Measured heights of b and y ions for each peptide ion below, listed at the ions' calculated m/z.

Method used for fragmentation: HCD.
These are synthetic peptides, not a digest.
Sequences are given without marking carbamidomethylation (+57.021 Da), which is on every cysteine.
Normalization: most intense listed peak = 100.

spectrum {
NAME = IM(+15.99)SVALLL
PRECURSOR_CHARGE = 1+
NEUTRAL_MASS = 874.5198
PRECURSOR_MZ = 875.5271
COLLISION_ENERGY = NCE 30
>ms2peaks
245.186   12 "y2", 261.127   94 "b2", 348.159   64 "b3", 447.227   35 "b4", 518.264   100 "b5"
631.348   69 "b6", 744.432   12 "b7", 762.443   2 "y7"
}

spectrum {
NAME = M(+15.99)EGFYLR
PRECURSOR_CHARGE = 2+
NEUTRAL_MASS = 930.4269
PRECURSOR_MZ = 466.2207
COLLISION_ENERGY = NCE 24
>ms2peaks
175.119   14 "y1", 277.085   31 "b2", 288.203   34 "y2", 334.107   10 "b3", 451.266   32 "y3"
481.175   4 "b4", 598.335   17 "y4", 644.238   1 "b5", 655.356   100 "y5", 784.399   18 "y6"
}

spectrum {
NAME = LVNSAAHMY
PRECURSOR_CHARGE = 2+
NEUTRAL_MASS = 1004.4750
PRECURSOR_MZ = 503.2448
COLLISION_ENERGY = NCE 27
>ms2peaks
182.081   3 "y1", 213.160   33 "b2", 313.122   2 "y2", 327.203   4 "b3", 340.147   2 "y6^2"
347.188   1 "b7^2", 397.169   1 "y7^2", 446.703   1 "y8^2", 450.181   19 "y3", 521.218   9 "y4"
592.255   9 "y5", 679.287   17 "y6", 693.368   2 "b7", 793.330   100 "y7", 824.408   1 "b8"
892.398   15 "y8"
}

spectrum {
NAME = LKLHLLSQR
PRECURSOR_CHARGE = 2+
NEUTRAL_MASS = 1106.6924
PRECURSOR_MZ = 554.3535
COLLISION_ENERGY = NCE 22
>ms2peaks
175.119   18 "y1", 242.186   63 "b2", 355.270   33 "b3", 377.222   18 "y6^2", 390.210   27 "y3"
433.764   84 "y7^2", 492.329   36 "b4", 497.811   38 "y8^2", 503.294   39 "y4", 605.413   27 "b5"
616.378   45 "y5", 718.497   20 "b6", 753.437   86 "y6", 866.521   100 "y7", 933.588   8 "b8"
}

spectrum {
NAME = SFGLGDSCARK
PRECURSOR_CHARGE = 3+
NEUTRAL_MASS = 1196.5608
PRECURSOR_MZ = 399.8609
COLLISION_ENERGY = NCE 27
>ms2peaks
147.113   3 "y1", 235.108   15 "b2", 267.644   1 "y4^2", 292.129   6 "b3", 303.214   2 "y2"
311.160   16 "y5^2", 368.674   7 "y6^2", 374.251   6 "y3", 397.185   50 "y7^2", 453.727   21 "y8^2"
482.237   100 "y9^2", 534.282   7 "y4", 555.772   6 "y10^2", 621.314   19 "y5", 736.341   6 "y6"
793.362   45 "y7"
}

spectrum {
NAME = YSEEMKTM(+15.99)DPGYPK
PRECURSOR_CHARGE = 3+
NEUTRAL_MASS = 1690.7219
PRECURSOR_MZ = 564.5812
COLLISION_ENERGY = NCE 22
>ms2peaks
244.166   11 "y2", 251.103   37 "b2", 281.155   1 "y5^2", 380.145   2 "b3", 462.710   3 "y8^2"
509.188   3 "b4", 526.758   5 "y9^2", 561.303   35 "y5", 566.220   12 "b9^2", 592.278   16 "y10^2"
656.799   24 "y11^2", 676.330   1 "y6", 721.321   100 "y12^2", 764.837   83 "y13^2", 924.413   1 "y8"
}

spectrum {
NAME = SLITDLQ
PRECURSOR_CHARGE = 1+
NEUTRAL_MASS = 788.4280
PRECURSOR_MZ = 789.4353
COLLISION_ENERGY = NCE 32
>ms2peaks
147.076   69 "y1", 201.123   100 "b2", 260.160   61 "y2", 314.207   61 "b3", 375.187   6 "y3"
415.255   31 "b4", 476.235   21 "y4", 530.282   45 "b5", 589.319   6 "y5", 643.366   11 "b6"
}

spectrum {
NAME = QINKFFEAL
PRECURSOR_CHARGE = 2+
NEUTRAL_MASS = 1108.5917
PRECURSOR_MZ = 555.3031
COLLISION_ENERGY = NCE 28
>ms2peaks
132.102   100 "y1", 203.139   84 "y2", 242.150   15 "b2", 332.182   5 "y3", 454.237   6 "b7^2"
484.288   7 "b4", 489.756   12 "b8^2", 631.356   8 "b5", 754.413   7 "y6", 778.425   8 "b6"
868.456   57 "y7", 907.467   27 "b7", 978.504   17 "b8"
}

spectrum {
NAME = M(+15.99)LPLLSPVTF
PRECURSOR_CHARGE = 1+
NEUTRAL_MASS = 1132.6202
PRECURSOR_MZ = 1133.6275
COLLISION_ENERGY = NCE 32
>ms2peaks
166.086   2 "y1", 261.127   68 "b2", 267.134   46 "y2", 358.180   52 "b3", 366.202   3 "y3"
463.255   79 "y4", 471.264   100 "b4", 550.287   28 "y5", 584.348   31 "b5", 663.371   2 "y6"
671.380   21 "b6", 768.432   2 "b7", 867.501   2 "b8", 873.508   21 "y8", 968.549   1 "b9"
}

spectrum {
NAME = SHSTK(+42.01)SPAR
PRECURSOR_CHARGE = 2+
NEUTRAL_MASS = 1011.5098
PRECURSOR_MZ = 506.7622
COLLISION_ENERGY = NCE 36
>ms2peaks
175.119   9 "y1", 225.098   82 "b2", 312.130   9 "b3", 343.209   2 "y3", 430.241   7 "y4"
463.246   7 "y8^2", 600.346   12 "y5", 701.394   34 "y6", 788.426   100 "y7"
}

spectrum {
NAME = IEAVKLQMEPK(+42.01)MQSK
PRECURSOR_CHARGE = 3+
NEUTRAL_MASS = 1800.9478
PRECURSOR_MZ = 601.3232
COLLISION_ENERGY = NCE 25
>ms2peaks
147.113   4 "y1", 234.145   2 "y2", 243.134   27 "b2", 314.171   4 "b3", 362.203   1 "y3"
380.705   19 "y6^2", 413.239   7 "b4", 493.244   1 "y4", 521.784   4 "b9^2", 663.349   1 "y5"
695.365   12 "y11^2", 744.899   13 "y12^2", 760.402   36 "y6", 780.418   100 "y13^2", 782.477   1 "b7"
844.939   48 "y14^2", 889.445   5 "y7", 913.518   4 "b8", 1020.485   5 "y8", 1042.560   3 "b9"
1148.544   3 "y9", 1261.628   4 "y10"
}